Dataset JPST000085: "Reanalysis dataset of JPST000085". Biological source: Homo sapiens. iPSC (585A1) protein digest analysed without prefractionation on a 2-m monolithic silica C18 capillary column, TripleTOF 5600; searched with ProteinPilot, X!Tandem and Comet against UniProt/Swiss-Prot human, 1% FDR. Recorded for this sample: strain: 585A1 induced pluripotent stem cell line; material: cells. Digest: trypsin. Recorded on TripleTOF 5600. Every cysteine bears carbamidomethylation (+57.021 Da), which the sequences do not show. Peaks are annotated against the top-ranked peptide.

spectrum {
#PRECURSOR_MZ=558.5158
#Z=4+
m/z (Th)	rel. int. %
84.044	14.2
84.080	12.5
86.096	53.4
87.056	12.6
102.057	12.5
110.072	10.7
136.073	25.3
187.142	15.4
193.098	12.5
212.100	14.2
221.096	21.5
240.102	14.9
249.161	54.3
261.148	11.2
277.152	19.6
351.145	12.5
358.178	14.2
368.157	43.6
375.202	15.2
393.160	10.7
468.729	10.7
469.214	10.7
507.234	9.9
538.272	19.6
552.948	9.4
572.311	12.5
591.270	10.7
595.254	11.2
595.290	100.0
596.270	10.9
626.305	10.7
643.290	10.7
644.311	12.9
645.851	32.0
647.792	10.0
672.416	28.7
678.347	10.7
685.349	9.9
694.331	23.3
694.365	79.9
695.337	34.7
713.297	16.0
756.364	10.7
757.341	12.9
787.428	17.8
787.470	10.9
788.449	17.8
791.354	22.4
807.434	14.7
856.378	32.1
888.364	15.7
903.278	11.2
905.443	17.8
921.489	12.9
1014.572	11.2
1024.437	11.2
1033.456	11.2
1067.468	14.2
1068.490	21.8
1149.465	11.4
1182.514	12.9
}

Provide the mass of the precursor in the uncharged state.
Subtract 1.00728 from the m/z and multiply the result by 4: 2230.034 Da.

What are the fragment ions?
m/z 375.202: y3+ +NNK
m/z 538.272: y4+ +Y
m/z 595.290: y5+ +G
m/z 694.365: y6+ +V
m/z 807.434: y7+ +I
m/z 921.489: y8+ +N
m/z 277.152: b2+ +YL
m/z 644.311: b5+ +TEH
m/z 856.378: b7+ +PD
m/z 1067.468: b9+ +PN
m/z 591.270: b10++ +N
m/z 358.178: y3-NH3+
m/z 626.305: b5-H2O+
m/z 249.161: a2+
m/z 193.098: int(GY-CO)
m/z 221.096: int(GY)
m/z 84.044: immonium E-H2O
m/z 84.080: immonium K-NH3
m/z 86.096: immonium L/I
m/z 87.056: immonium N
m/z 102.057: immonium E
m/z 110.072: immonium H
m/z 136.073: immonium Y

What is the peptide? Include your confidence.
YLTEHPDPNNENIVGYNNK
How sure: 0.99
Alternatives: none close

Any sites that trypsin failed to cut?
No, none.

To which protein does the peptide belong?
Pre-mRNA-processing-splicing factor 8 (PRPF8, Q6P2Q9), residues 1113 to 1131.

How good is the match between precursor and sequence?
m/z calculated: 558.5145. Resulting error: +2.2 ppm.

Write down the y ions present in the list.
y3, y4, y5, y6, y7 and y8.